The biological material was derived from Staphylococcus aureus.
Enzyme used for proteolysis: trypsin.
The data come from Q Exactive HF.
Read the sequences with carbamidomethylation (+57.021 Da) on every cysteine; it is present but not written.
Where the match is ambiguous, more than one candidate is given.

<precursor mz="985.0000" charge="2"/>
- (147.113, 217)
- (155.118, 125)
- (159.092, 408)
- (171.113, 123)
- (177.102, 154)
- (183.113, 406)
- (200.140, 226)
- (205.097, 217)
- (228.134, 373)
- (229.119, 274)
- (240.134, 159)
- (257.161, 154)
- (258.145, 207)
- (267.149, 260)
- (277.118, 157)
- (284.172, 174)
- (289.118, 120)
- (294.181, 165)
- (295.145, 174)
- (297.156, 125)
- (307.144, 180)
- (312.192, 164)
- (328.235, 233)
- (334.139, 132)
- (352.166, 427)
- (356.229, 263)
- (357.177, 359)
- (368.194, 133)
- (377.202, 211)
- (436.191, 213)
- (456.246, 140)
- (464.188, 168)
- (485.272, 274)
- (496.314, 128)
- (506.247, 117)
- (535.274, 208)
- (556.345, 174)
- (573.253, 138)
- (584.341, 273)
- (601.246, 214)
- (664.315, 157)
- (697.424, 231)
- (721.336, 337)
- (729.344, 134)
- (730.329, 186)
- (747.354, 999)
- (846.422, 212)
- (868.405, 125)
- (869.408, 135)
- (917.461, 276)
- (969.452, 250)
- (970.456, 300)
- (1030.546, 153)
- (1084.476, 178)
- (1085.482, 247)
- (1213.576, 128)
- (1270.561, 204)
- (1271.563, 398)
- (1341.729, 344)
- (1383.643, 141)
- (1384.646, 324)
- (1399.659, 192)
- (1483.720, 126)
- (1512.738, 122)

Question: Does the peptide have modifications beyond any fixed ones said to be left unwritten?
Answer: The answer is no.

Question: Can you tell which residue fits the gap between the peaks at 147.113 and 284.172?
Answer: A gap of 137.059 fits histidine (H), residue mass 137.059.

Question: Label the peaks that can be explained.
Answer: y_1 at 147.113, a_2 at 177.102, b_2 at 205.097, y_2 at 284.172, int PTL-H2O at 294.181, int PTL at 312.192, b_3 at 352.166, int PDNH at 464.188, int PTLIA at 496.314, y_4 at 535.274, int PDNHH at 601.246, y_6-H2O at 729.344, y_6-NH3 at 730.329, y_6 at 747.354, y_7 at 846.422, y_8 at 917.461, y_9 at 1030.546, y_12 at 1341.729

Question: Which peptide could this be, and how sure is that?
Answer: GFFFEPTLIAVPDNHHK
Estimated confidence: near certain, 99%